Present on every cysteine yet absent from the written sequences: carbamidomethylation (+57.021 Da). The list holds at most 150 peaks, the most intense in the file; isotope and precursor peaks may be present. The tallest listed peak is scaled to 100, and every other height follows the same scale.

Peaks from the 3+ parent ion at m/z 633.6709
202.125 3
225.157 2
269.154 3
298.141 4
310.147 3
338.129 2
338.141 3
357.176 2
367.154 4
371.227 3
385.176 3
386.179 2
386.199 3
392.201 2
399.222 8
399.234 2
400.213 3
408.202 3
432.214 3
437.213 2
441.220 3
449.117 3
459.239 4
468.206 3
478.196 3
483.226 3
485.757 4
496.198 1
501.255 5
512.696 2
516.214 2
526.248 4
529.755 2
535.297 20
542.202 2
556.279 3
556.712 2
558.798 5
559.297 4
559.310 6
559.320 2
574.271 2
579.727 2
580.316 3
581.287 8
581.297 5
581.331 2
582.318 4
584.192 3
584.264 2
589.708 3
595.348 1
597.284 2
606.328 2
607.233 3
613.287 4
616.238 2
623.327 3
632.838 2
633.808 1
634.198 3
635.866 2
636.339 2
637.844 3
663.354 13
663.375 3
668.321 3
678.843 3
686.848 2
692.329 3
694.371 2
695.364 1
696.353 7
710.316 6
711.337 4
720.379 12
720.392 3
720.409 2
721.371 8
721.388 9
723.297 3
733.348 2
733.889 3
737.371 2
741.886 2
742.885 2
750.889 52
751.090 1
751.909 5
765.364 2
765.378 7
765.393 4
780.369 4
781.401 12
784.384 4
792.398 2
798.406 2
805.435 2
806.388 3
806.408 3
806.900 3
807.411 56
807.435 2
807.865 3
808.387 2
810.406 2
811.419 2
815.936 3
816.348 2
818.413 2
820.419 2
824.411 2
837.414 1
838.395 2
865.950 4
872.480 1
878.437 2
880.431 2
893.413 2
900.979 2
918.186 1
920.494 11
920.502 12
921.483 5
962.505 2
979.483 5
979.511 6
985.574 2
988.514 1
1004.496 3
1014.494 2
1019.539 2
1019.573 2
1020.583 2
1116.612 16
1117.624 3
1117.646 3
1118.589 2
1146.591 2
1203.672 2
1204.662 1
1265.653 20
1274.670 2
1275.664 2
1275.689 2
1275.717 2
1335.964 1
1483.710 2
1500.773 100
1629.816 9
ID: VAVEPEASPVLSGGAPGPHK
Conf.: almost certain
Alternatives: none
PTMs: none
Share of listed intensity explained: 48%
Bonds covered: 12 of 19
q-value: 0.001
Observed mass: 1897.991 Da
Specificity: one end was not made by the enzyme
Order taken from the database: V1-V3, P5-E6, P16-K20
Ion assignments: 298.141 internal PEA; 371.227 a4; 399.222 b4; 535.297 y5; 581.287 internal PEASPV; 606.328 y6; 637.844 y14^2; 663.354 y7; 696.353 b7; 720.379 y8; 741.886 y16-18^2; 750.889 y16^2; 765.378 b8-18; 806.408 y17-18^2; 806.900 y17-17^2; 807.411 y9; 880.431 b9; 920.494 y10; 979.511 b10; 1116.612 y12; 1117.624 y12 13C; 1274.670 y14; 1275.664 y14 13C; 1500.773 y16; 1629.816 y17

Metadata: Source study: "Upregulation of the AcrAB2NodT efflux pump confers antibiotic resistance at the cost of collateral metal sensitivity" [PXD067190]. Organism: Caulobacter vibrioides. Experimental condition: material: whole cells (total protein fraction). For digestion, trypsin was used. Mass spectrometer used: timsTOF Pro.